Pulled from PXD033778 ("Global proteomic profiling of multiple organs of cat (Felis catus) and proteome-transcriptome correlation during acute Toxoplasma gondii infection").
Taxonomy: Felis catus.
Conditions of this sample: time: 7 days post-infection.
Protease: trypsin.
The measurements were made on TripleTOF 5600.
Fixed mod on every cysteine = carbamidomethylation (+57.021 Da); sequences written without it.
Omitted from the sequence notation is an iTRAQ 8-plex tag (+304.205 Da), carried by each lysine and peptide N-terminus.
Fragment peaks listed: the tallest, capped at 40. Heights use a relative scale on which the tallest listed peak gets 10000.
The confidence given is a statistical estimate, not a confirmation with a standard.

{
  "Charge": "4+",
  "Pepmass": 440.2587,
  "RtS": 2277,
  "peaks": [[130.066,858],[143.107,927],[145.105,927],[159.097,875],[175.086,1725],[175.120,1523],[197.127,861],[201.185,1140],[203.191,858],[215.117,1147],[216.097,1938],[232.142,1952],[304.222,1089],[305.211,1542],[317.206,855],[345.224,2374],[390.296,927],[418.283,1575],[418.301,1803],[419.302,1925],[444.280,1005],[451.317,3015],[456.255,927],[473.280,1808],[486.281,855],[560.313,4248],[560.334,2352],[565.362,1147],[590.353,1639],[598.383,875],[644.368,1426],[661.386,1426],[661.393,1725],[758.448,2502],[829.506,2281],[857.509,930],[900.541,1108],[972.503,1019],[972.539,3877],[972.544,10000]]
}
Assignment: REAPVDLLSQIGR (99%)
PTMs: only the fixed ones; Share of listed intensity explained: 51%; Cleavages seen: 10 of 12; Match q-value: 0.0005; Observed mass: 1757.006 Da; Order taken from the database: R1-E2
Explained peaks:
y1: 175.120
int PV: 197.127
y2-NH3: 215.117
int SQ: 216.097
y2: 232.142
tag ion: 305.211
y3: 345.224
y4-NH3: 456.255
y4: 473.280
y5: 560.313
b2: 590.353
b3-NH3: 644.368
b3: 661.393
b4: 758.448
b5: 857.509
b6: 972.544